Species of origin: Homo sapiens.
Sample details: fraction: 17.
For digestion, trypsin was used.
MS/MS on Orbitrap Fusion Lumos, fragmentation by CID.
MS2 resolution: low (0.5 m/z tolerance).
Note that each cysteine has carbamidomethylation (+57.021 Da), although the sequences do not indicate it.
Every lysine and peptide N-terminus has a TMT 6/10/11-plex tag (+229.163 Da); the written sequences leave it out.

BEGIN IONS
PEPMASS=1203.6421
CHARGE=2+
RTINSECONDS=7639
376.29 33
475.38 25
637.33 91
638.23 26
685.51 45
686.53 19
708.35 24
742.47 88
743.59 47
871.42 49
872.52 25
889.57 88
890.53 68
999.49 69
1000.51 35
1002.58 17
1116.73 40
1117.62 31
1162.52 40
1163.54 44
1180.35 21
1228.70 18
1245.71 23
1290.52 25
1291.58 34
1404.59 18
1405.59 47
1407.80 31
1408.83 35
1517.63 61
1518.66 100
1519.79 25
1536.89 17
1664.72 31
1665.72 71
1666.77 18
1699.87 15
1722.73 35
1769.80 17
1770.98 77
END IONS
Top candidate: YEDAYQYQNIFGPLVK, probability 99%
Molecular formula: C108[13C]8H170N22[15N]2O31
Monoisotopic mass: 2405.2673 Da
Mass error: +1.0 ppm
Share of listed intensity explained: 59%
Bonds covered: 12 of 15
Measured neutral mass: 2405.270 Da
Labelled peaks: [(376.29, "y1+"), (475.38, "y2+"), (685.51, "y4+"), (742.47, "y5+"), (889.57, "y6+"), (1002.58, "y7+"), (1116.73, "y8+"), (1407.80, "y10+"), (1769.80, "y13+"), (637.33, "b3+"), (708.35, "b4+"), (871.42, "b5+"), (999.49, "b6+"), (1162.52, "b7+"), (1290.52, "b8+"), (1404.59, "b9+"), (1517.63, "b10+"), (1664.72, "b11+"), (638.23, "b3+ M+1"), (686.53, "y4+ M+1"), (743.59, "y5+ M+1"), (1000.51, "b6+ M+1"), (1117.62, "y8+ M+1")]